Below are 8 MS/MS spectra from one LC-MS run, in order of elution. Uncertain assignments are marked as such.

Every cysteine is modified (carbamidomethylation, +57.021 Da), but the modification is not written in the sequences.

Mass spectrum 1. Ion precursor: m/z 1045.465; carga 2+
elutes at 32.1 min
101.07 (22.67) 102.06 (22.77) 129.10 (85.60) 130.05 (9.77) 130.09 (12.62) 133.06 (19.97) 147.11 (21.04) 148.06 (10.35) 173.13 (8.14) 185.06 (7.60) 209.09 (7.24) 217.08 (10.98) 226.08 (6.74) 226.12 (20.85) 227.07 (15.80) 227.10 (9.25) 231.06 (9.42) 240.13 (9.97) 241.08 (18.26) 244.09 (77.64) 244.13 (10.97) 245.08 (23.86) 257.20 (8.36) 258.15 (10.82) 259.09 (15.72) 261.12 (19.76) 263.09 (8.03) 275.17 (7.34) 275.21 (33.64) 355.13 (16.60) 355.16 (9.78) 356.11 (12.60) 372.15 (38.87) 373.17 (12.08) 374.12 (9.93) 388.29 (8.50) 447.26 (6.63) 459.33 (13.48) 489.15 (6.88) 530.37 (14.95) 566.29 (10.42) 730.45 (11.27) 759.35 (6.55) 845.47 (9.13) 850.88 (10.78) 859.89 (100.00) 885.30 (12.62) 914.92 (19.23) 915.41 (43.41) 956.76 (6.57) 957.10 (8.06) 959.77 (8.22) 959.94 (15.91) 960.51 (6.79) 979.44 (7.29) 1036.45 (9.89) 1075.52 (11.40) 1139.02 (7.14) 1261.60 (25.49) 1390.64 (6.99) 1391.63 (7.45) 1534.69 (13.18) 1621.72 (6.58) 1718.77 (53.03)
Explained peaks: 101.07 (imm Q); 102.06 (imm E); 129.10 (y1-18); 130.09 (y1-17); 147.11 (y1); 217.08 (int. SE); 226.08 (b2-18); 226.12 (int. QP); 227.07 (b2-17); 231.06 (int. DD); 244.09 (b2); 245.08 (int. ED); 257.20 (y2-18); 275.21 (y2); 355.13 (b3-17); 372.15 (b3); 388.29 (y3); 459.33 (y4); 530.37 (y5); 730.45 (y7); 845.47 (y8); 850.88 (y17-18^2); 859.89 (y17^2); 914.92 (y18-18^2); 915.41 (y18-17^2); 960.51 (y9); 979.44 (y19-17^2); 1036.45 (precursor-18^2); 1075.52 (y10); 1261.60 (y12); 1390.64 (y13); 1534.69 (y15); 1621.72 (y16); 1718.77 (y17)
Possible peptides:
* DQQPSGSEGEDDDAEAALKK | 99%
Modified residues: none
Bond coverage: 15 of 19

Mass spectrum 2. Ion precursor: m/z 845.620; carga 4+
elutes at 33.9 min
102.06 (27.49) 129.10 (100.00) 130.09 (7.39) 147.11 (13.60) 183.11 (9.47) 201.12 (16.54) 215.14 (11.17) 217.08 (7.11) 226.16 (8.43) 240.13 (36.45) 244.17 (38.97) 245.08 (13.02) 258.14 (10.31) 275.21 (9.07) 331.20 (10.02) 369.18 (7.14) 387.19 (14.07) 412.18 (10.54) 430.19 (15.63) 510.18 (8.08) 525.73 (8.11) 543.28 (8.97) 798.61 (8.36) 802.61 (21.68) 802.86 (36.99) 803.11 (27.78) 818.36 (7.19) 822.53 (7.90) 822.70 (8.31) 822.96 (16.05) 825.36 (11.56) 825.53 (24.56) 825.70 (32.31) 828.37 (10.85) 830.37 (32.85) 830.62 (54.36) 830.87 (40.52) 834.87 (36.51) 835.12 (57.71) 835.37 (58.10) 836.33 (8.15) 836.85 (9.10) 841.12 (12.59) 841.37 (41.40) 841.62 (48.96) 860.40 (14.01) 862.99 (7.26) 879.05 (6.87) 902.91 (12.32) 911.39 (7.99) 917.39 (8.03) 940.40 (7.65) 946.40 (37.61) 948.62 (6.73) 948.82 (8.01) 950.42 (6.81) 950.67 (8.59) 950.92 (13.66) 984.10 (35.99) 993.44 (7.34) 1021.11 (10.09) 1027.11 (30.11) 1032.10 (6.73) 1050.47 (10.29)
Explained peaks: 102.06 (imm E); 129.10 (y1-18); 130.09 (y1-17); 147.11 (y1); 226.16 (y2-18); 244.17 (y2); 369.18 (int. EEK-18); 387.19 (int. EEK); 412.18 (b3-18); 430.19 (b3); 543.28 (b4); 802.61 (y27^4); 802.86 (y27^4 13C); 803.11 (y27^4 13C2); 841.12 (precursor-18^4); 841.37 (precursor-17^4); 841.62 (precursor-17^4 13C); 860.40 (y7); 902.91 (y15^2); 917.39 (b23^3); 946.40 (y24^3); 984.10 (y25^3); 1027.11 (y26^3)
Possible peptides:
* [+43.0058]-EKEISDDEAEEEKGEKEEEDKDDEEKPK | 80%
* EKEISDDEAEEEK[+43.0058]GEKEEEDKDDEEKPK | 5%
Too few site-determining ions to place the modification firmly.

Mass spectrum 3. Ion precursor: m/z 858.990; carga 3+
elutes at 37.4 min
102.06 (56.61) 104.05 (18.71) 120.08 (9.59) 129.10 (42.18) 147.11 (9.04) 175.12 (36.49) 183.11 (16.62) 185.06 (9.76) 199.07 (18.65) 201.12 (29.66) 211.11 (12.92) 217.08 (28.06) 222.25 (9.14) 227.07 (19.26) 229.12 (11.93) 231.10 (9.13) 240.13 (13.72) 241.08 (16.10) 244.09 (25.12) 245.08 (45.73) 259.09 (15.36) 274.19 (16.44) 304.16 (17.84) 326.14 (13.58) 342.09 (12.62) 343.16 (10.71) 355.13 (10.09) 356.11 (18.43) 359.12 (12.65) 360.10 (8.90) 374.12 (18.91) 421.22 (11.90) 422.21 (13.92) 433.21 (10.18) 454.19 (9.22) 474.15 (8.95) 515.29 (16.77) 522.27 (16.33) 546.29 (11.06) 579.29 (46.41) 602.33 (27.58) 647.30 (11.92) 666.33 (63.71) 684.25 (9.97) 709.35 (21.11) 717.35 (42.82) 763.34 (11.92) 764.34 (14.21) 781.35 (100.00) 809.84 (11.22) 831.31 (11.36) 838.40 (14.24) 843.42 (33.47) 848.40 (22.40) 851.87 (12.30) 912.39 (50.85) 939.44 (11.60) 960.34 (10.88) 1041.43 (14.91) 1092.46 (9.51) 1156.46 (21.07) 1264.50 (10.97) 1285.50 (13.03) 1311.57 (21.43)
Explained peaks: 102.06 (a1); 104.05 (imm M); 175.12 (y1); 199.07 (int. SE-18); 201.12 (a2); 211.11 (b2-18); 217.08 (int. SE); 227.07 (int. DE-18); 229.12 (b2); 231.10 (int. EE-28); 241.08 (int. EE-18); 244.09 (int. DQ); 245.08 (int. DE); 259.09 (int. EE); 274.19 (y2); 326.14 (b3-18); 342.09 (int. DDE-18); 343.16 (int. VDQ); 356.11 (int. DEE-18); 359.12 (int. DQD); 360.10 (int. DDE); 374.12 (int. DEE); 421.22 (y3); 454.19 (b4-18); 474.15 (int. DQDD); 515.29 (y5-64); 522.27 (y4); 579.29 (y5); 602.33 (y6-64); 666.33 (y6); 684.25 (b6-18); 717.35 (y7-64); 763.34 (y7-18); 781.35 (y7); 831.31 (b7); 848.40 (y8-64); 912.39 (y8); 960.34 (b8); 1041.43 (y9); 1092.46 (y10-64); 1156.46 (y10); 1285.50 (y11)
Possible peptides:
* EVDQDDEENSEEDEMDSGTM[+15.9949]VR | 99%
Modified residues: oxidation on M20
Bond coverage: 14 of 21

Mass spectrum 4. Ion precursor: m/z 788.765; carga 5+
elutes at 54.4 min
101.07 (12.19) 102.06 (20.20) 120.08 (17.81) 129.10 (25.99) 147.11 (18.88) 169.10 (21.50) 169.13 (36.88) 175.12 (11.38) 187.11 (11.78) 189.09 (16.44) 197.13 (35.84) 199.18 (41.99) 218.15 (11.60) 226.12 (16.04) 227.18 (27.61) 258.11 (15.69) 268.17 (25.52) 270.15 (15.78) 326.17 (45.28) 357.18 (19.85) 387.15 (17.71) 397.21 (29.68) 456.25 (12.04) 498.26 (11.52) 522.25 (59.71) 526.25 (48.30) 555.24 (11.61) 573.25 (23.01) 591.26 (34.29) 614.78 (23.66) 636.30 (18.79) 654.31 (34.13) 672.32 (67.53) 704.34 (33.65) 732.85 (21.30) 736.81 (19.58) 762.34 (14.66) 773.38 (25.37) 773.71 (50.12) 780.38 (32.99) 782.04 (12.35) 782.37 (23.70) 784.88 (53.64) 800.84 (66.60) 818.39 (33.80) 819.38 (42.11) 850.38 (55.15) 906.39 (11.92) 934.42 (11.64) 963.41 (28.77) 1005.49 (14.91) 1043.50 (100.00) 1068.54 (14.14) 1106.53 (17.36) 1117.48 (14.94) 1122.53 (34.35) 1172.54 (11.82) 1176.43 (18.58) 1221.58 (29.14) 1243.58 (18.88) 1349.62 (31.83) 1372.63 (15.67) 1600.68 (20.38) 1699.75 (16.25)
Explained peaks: 101.07 (imm Q); 102.06 (imm E); 129.10 (y1-18); 147.11 (y1); 189.09 (b2); 218.15 (y2); 258.11 (b3-18); 268.17 (int. PAV); 326.17 (int. PVE); 357.18 (int. EQV); 387.15 (b4-18); 397.21 (int. EPAV); 522.25 (y9^2); 526.25 (int. PVEAE); 555.24 (b6-18); 573.25 (b6); 591.26 (y5); 654.31 (b7-18); 672.32 (b7); 704.34 (y6); 784.88 (y14^2); 818.39 (y7); 934.42 (b18-18^2); 1043.50 (y9); 1172.54 (y10); 1243.58 (y11); 1372.63 (y12)
Possible peptides:
* STSEPAVPPEEAEPHTEPEEQVPVEAEPQNIEDEAK picked at isotope +1 | 90%
Modified residues: none
Bond coverage: 13 of 35

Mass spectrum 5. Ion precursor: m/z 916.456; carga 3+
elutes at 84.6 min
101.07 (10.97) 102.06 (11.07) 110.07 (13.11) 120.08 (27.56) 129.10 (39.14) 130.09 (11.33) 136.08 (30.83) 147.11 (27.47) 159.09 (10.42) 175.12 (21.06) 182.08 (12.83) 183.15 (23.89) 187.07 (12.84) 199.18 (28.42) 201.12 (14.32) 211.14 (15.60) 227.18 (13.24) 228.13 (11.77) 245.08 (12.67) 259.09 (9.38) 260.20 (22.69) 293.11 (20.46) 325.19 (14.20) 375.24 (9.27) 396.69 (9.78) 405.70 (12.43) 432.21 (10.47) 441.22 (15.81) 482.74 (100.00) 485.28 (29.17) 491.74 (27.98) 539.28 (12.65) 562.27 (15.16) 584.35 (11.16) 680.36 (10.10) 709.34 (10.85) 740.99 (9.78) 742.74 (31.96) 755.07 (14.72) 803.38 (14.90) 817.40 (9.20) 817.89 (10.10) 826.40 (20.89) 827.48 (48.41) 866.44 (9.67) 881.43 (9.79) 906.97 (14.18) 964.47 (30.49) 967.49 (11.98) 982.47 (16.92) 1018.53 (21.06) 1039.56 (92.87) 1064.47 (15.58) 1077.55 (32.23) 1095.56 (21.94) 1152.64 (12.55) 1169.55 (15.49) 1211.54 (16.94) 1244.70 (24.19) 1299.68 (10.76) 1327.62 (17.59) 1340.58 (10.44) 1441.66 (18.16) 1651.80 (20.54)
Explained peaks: 101.07 (imm Q); 102.06 (imm E); 110.07 (imm H); 120.08 (imm F); 129.10 (y1-18); 130.09 (y1-17); 136.08 (imm Y); 147.11 (y1); 159.09 (imm W); 183.15 (int. IP-28); 211.14 (int. IP); 228.13 (int. LN); 260.20 (y2); 325.19 (int. PLN); 396.69 (b7-18^2); 405.70 (b7^2); 432.21 (b8-18^2); 441.22 (b8^2); 482.74 (b9-18^2); 491.74 (b9^2); 539.28 (b10-18^2); 562.27 (b5); 680.36 (y5); 709.34 (b6); 817.40 (y14-18^2); 817.89 (y14-17^2); 826.40 (y14^2); 866.44 (y6); 881.43 (b8); 964.47 (b9-18); 967.49 (y7); 982.47 (b9); 1077.55 (b10-18); 1095.56 (b10); 1169.55 (y9); 1327.62 (y11); 1441.66 (y12); 1651.80 (y14)
Possible peptides:
* HSSHLFTATIPLNGTSDTWYQELK picked at isotope +1 | 90%
Modified residues: none
Bond coverage: 14 of 23

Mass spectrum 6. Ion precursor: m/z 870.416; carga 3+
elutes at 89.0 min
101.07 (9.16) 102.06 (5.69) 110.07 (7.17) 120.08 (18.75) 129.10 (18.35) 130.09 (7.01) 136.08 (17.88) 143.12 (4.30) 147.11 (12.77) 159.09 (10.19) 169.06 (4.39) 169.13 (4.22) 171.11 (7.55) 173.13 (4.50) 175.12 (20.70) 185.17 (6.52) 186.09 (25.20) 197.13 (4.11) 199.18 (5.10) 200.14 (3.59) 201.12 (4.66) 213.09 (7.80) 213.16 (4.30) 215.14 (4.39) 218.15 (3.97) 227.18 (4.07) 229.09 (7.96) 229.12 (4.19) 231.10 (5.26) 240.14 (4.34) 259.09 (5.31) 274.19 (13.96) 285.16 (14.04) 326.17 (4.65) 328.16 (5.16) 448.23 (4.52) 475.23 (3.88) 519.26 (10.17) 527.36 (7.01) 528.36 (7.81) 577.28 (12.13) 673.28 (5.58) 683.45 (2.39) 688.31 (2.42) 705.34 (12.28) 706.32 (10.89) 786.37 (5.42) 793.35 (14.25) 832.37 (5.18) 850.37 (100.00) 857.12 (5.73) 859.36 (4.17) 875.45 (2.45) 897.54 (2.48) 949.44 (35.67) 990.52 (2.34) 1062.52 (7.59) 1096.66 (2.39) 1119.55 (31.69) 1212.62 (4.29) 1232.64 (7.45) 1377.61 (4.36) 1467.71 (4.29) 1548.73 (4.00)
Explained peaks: 101.07 (imm Q); 102.06 (imm E); 136.08 (imm Y); 143.12 (int. GL-28); 159.09 (imm W); 169.06 (b2-17); 171.11 (int. GL); 175.12 (y1); 185.17 (int. LV-28); 186.09 (b2); 201.12 (int. LD-28); 213.16 (int. LV); 229.12 (int. LD); 231.10 (int. EE-28); 259.09 (int. EE); 285.16 (b3); 448.23 (y3); 475.23 (y8^2); 519.26 (b5); 577.28 (y4); 688.31 (b6-17); 705.34 (b6); 706.32 (y5); 793.35 (y6); 832.37 (y7-18); 850.37 (y7); 875.45 (b8); 949.44 (y8); 1062.52 (y9); 1119.55 (y10); 1232.64 (y11); 1377.61 (b13)
Possible peptides:
* GQVYAWGLDSDGQLGLVGSEECIR | 99%
Modified residues: only the fixed ones
Bond coverage: 15 of 23

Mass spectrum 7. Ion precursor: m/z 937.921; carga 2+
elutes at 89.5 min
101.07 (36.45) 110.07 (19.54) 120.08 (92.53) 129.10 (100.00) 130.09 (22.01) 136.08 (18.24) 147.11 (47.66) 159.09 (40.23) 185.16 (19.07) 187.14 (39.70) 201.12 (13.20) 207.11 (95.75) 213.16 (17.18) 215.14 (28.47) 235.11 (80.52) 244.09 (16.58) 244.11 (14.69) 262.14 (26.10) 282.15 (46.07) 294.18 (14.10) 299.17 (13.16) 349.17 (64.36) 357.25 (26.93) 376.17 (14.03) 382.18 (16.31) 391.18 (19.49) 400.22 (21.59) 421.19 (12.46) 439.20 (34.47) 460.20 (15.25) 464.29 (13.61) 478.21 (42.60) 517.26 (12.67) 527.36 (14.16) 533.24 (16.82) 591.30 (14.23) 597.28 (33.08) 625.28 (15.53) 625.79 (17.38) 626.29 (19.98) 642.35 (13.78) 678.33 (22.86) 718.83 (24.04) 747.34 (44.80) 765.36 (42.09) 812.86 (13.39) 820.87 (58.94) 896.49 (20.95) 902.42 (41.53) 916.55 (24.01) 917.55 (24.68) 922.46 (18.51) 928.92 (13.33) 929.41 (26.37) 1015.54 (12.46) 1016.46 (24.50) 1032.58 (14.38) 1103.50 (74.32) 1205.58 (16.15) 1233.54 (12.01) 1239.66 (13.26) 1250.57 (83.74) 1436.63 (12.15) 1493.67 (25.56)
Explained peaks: 110.07 (imm H); 120.08 (imm F); 129.10 (y1-18); 130.09 (y1-17); 147.11 (y1); 159.09 (imm W); 201.12 (int. SI); 207.11 (a2); 235.11 (b2); 244.11 (int. GW); 262.14 (y2); 349.17 (y3); 382.18 (b3); 391.18 (int. FGW); 421.19 (b4-18); 439.20 (b4); 460.20 (y4-18); 478.21 (y4); 591.30 (y5); 597.28 (a5); 625.28 (b5); 625.79 (y11^2); 626.29 (y11^2 13C); 678.33 (y6); 718.83 (y12^2); 747.34 (y13^2); 765.36 (y7); 820.87 (y14^2); 902.42 (y8); 928.92 (precursor-18^2); 929.41 (precursor-17^2); 1016.46 (y9); 1103.50 (y10); 1233.54 (y11-17); 1250.57 (y11); 1436.63 (y12); 1493.67 (y13)
Possible peptides:
* SFFGWFSNHSSIESDK | 99%
Modified residues: none
Bond coverage: 14 of 15

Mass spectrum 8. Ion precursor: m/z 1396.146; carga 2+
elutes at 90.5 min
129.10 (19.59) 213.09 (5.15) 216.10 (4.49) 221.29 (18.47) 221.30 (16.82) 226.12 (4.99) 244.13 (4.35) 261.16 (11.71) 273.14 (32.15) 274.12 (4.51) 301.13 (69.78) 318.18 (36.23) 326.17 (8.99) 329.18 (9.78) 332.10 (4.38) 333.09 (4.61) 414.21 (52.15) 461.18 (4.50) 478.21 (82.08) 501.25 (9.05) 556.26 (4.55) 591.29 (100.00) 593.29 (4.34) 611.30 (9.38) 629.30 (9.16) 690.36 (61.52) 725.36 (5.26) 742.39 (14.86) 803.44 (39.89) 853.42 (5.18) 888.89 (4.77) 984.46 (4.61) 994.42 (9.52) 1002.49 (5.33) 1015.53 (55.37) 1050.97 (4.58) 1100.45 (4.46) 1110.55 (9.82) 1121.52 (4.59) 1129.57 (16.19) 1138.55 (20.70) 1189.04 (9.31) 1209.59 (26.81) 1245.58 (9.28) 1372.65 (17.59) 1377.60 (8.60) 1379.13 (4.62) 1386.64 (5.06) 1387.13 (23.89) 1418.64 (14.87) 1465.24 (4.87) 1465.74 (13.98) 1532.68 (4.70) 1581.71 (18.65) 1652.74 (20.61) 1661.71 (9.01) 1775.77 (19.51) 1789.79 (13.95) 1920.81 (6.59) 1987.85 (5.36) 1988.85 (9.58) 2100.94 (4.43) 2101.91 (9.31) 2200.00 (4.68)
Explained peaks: 129.10 (y1-18); 213.09 (int. PD); 216.10 (int. SQ); 244.13 (y2-17); 261.16 (y2); 273.14 (a2); 274.12 (int. LC); 301.13 (b2); 318.18 (y3); 326.17 (int. PDI); 329.18 (int. ISQ); 332.10 (int. CGN); 414.21 (b3); 461.18 (y4-17); 478.21 (y4); 501.25 (b4); 591.29 (y5); 611.30 (b5-18); 629.30 (b5); 690.36 (y6); 725.36 (b6-17); 742.39 (b6); 803.44 (y7); 853.42 (b7-17); 984.46 (b8-17); 994.42 (b16^2); 1015.53 (y9); 1050.97 (b17^2); 1110.55 (a9); 1121.52 (b9-17); 1129.57 (y10); 1138.55 (b9); 1189.04 (y20^2); 1209.59 (b10); 1245.58 (y21^2); 1372.65 (b11); 1386.64 (precursor-18^2); 1387.13 (precursor-17^2); 1418.64 (y12); 1532.68 (b12); 1581.71 (y13); 1652.74 (y14); 1661.71 (b13); 1775.77 (b14); 1789.79 (y15); 1987.85 (b16); 1988.85 (b16 13C); 2100.94 (b17); 2200.00 (b18)
Possible peptides:
* NWISQLQMHAYCENPDIVLCGNK picked at isotope +1 | 90%
Modified residues: only the fixed ones
Bond coverage: 18 of 22

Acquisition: Source organism: Homo sapiens. Sample conditions: material: bladder tissue; method: LC-MS/MS, Q Exactive HF. Protease: trypsin. Fragmentation technique: HCD.